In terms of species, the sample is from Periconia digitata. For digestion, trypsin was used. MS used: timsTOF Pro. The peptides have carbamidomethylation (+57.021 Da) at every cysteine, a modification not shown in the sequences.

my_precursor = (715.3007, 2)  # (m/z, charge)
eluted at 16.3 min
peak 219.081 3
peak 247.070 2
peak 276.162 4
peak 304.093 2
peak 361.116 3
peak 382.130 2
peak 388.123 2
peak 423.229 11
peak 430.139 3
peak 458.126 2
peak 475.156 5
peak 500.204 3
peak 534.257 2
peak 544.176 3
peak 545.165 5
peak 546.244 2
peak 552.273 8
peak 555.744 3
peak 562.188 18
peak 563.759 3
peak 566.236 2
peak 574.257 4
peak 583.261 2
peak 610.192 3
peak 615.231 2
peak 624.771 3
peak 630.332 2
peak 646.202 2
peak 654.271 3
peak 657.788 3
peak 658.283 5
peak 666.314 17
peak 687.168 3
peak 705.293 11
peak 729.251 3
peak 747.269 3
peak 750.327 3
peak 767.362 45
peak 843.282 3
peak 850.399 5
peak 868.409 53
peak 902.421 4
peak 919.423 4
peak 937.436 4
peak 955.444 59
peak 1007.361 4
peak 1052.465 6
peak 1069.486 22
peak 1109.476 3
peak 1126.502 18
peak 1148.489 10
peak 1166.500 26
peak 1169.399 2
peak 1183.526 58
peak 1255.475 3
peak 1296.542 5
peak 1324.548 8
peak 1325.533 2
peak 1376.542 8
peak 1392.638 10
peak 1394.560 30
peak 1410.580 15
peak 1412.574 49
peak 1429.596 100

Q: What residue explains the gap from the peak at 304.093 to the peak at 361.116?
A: It works out to 57.023, which fits glycine (G) (residue mass 57.021).

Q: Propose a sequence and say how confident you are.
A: DMGGNSTTNEFTR, 0.99

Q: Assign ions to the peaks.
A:
1429.596 → precursor
955.444 → y8
1183.526 → y11
868.409 → y7
767.362 → y6
1166.500 → y11-17
1069.486 → y9
1126.502 → y10
562.188 → b6
666.314 → y5
423.229 → y3
552.273 → y4
1052.465 → y9-17
545.165 → b6-17
850.399 → y7-18
1296.542 → y12-18
475.156 → b5
937.436 → y8-18
1007.361 → b10
276.162 → y2
657.788 → y12(2+)
544.176 → b6-18
219.081 → a2
750.327 → y6-17
747.269 → b8-17
1109.476 → y10-17
361.116 → b4
1255.475 → b12
563.759 → y10(2+)
583.261 → y11-18(2+)
534.257 → y4-18
458.126 → b5-17
304.093 → b3
247.070 → b2
646.202 → b7-17

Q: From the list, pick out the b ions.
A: b2, b3, b4, b5, b6, b10 and b12.

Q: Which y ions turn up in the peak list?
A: y2, y3, y4, y5, y6, y7, y8, y9, y10, y11 and y12.

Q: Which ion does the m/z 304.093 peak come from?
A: It is b3 at m/z 304.093: the first 3 residues (DMG), charge 1+.

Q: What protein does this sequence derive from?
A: Isocitrate dehydrogenase [NAD] subunit 1, mitochondrial (PDIGIT_LOCUS15233, A0A9W4UTF7), residues 362 to 374.